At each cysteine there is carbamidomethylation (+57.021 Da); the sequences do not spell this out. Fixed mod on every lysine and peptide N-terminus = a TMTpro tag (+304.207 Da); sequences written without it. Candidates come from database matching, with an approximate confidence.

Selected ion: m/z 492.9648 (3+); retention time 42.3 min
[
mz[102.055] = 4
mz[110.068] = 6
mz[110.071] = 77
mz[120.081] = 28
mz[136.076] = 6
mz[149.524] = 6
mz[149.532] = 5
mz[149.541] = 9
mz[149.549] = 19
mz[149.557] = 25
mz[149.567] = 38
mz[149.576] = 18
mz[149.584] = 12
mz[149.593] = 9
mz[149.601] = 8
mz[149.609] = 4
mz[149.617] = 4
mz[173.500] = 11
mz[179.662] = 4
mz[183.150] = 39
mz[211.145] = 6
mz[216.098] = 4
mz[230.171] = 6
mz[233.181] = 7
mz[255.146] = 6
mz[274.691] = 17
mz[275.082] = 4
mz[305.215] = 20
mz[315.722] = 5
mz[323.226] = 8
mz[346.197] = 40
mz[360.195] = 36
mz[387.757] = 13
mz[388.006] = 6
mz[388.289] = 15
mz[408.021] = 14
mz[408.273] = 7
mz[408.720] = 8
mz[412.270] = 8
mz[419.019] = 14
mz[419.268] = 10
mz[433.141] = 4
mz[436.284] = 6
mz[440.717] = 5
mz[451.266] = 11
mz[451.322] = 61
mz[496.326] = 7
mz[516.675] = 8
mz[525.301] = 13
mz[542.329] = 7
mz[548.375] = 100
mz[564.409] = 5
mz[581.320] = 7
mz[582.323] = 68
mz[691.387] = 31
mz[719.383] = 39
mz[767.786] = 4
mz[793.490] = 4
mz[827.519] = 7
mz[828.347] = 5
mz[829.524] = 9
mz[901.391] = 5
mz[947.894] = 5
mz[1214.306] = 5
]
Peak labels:
110.071,imm(H)
136.076,imm(Y)
183.150,int PI-28
211.145,int PI
274.691,y2^2+
305.215,whole tag
360.195,b4^2+
408.720,b5^2+
451.322,y1
525.301,b2
548.375,y2
582.323,b3
691.387,a4
719.383,b4
Peptide matches:
- YGGHPIPK (confidence 99%)
Modifications: only the fixed ones
Monoisotopic mass: 1475.8746 Da
Error: -1.4 ppm
Explained intensity: 52%
Bonds covered: 6 of 7
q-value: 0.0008
Taxon: Mus musculus
Precursor neutral mass: 1475.873 Da

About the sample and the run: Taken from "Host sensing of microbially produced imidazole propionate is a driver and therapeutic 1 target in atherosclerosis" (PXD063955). The specimen is from Mus musculus. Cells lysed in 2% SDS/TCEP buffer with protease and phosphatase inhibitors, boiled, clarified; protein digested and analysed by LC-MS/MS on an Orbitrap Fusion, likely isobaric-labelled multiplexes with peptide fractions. The proteins underwent trypsin digestion. Which instrument and fragmentation? Orbitrap Fusion and HCD.